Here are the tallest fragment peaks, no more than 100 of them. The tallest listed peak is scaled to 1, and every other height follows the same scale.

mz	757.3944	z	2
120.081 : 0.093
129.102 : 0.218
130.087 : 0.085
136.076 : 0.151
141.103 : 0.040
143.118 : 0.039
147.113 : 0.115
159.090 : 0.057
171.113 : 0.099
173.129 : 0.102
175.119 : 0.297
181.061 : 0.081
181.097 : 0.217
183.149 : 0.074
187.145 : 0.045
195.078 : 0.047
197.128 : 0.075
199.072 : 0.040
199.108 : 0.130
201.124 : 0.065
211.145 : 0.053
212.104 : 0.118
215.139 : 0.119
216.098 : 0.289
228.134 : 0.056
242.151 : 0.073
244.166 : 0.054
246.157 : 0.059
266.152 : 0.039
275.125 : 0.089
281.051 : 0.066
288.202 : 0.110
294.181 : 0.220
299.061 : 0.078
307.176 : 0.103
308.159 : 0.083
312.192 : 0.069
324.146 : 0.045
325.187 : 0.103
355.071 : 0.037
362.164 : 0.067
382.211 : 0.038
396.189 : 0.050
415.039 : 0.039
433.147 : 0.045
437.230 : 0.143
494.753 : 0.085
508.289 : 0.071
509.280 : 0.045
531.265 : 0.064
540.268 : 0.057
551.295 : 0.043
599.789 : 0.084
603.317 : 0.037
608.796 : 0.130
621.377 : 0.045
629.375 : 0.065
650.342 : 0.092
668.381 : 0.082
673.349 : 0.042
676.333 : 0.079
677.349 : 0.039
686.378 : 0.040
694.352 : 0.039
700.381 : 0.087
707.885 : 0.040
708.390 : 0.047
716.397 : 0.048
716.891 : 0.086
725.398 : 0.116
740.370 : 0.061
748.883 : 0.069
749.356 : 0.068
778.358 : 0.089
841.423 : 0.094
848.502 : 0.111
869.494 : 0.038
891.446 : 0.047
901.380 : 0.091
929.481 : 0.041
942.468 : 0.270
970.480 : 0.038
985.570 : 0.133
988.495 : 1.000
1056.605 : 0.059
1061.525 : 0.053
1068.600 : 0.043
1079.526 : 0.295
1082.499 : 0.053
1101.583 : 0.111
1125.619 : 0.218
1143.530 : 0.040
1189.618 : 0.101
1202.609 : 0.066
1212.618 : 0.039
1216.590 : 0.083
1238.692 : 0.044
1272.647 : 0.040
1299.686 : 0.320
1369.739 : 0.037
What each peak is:
136.076,immonium Y
175.119,y1+
195.078,b2-NH3+
212.104,b2+
307.176,b3-H2O+
308.159,b3-NH3+
325.187,b3+
382.211,b4+
494.753,b9-H2O++
508.289,y4+
621.377,y5+
668.381,y12-CH4SO++
700.381,y12++
748.883,precursor-NH3++
848.502,y7+
985.570,y8+
988.495,b9-H2O+
1068.600,y9-CH4SO+
1125.619,y10-CH4SO+
1189.618,y10+
Best match: NPLGM[Oxidation]HNLLAYVR (confidence 0.90)
Modifications: oxidation on M5
Cleavages seen: 9 of 12
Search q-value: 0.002
Protein's organism: Mus musculus
Neutral mass: 1512.774 Da

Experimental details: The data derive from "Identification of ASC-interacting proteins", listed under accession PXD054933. The sample was obtained from Mus musculus. Recorded for this sample: material: bone marrow-derived macrophages; genotype: wild type; treatment: LPS plus ATP; dose: LPS 500 ng/mL, ATP 5 mM; extract: anti-ASC immunoprecipitation. Protein digestion was performed with trypsin. Spectra were recorded on Q Exactive HF using HCD fragmentation.